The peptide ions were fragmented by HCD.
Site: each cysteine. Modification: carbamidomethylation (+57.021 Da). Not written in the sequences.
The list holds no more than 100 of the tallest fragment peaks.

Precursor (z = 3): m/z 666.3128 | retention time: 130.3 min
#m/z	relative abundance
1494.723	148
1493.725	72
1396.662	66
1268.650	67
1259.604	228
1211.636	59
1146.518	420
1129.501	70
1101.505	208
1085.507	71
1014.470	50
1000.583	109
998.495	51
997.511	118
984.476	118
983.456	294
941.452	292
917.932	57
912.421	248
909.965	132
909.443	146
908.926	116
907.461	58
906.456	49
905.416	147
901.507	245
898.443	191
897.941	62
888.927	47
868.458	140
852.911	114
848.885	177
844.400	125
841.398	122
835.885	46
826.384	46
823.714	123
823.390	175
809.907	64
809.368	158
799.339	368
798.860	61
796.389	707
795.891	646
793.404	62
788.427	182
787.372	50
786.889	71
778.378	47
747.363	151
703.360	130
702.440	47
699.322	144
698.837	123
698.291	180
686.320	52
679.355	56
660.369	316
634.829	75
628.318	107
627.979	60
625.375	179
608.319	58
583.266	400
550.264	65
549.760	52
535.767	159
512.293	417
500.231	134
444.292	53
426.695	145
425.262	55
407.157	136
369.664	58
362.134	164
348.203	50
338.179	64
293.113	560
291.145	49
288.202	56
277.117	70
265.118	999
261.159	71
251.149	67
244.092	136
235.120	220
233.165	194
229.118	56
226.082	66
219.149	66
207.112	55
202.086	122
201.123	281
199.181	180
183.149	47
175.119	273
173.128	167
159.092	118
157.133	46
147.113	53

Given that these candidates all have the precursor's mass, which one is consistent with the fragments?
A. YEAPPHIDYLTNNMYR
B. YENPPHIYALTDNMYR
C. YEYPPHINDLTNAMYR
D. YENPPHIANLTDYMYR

B; YENPPHIYALTDNMYR. How many b and y ions does each candidate match? 5 for A, 20 for B, 7 for C and 13 for D.

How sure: 0.99
Identified fragments: 175.119 = y1 | 235.120 = int PH | 251.149 = int HI | 265.118 = a2 | 293.113 = b2 | 338.179 = y2 | 348.203 = int PHI | 369.664 = b6++ | 407.157 = b3 | 583.266 = y4 | 608.319 = int PPHIY | 679.355 = int PPHIYA | 698.291 = y5 | 698.837 = y11++ | 699.322 = b12-NH3++ | 747.363 = y12++ | 786.889 = y13-H2O++ | 787.372 = y13-NH3++ | 795.891 = y13++ | 796.389 = y13++ isotope | 799.339 = y6 | 844.400 = y14-NH3++ | 852.911 = y14++ | 908.926 = y15-NH3++ | 912.421 = y7 | 983.456 = y8 | 1014.470 = b8 | 1085.507 = b9 | 1129.501 = y9-NH3 | 1146.518 = y9 | 1259.604 = y10 | 1396.662 = y11 | 1493.725 = y12
Another precursor seems to contribute: DQDKVHEFVLQSELGVR, 3+, precursor 667.01. Ions: 244.092 = b2 | 444.292 = y4 | 660.369 = y6 | 788.427 = y7 | 901.507 = y8 | 1000.583 = y9